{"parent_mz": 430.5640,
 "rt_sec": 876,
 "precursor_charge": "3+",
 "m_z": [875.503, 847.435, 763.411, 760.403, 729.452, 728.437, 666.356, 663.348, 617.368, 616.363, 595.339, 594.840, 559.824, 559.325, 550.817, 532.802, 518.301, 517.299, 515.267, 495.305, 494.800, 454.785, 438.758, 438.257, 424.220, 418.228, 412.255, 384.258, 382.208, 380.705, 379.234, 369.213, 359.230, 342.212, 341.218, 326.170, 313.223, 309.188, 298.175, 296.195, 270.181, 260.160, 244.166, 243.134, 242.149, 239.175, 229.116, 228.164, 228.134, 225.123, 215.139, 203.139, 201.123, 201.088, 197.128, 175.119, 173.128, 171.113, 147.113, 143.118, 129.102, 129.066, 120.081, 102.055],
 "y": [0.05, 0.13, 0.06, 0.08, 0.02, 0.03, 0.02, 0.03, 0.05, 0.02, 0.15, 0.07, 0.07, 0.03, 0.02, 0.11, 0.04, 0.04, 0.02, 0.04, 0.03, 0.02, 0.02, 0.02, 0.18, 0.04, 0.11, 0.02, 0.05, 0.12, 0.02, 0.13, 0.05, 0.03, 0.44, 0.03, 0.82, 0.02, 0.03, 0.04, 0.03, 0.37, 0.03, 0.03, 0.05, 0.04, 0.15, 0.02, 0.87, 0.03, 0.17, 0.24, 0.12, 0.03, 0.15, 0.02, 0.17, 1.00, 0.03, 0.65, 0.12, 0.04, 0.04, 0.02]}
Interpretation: EITVSPEQMKK (probable, 90%)
Calculated mass: 1288.6697 Da
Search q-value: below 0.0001
Source protein: Peptidyl-prolyl cis-trans isomerase (Amuc_1282, B2URM2)
Position in protein: 40-50
Species: Akkermansia muciniphila
Residues whose order the peaks leave open: E1-I2, T3-V4, E7-K10
Matched peaks: 424.22 y7(2+), 215.14 a2, 847.44 y7, 129.10 y1-H2O, 380.71 y6(2+), 760.40 y6, 225.12 b2-H2O, 663.35 y5, 243.13 b2, 326.17 b3-H2O, 147.11 y1, 102.06 a1

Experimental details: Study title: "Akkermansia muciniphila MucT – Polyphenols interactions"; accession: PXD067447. Source organism: Akkermansia muciniphila ATCC BAA-835. Proteins were digested with trypsin. Acquisition: HCD on Orbitrap Exploris 480.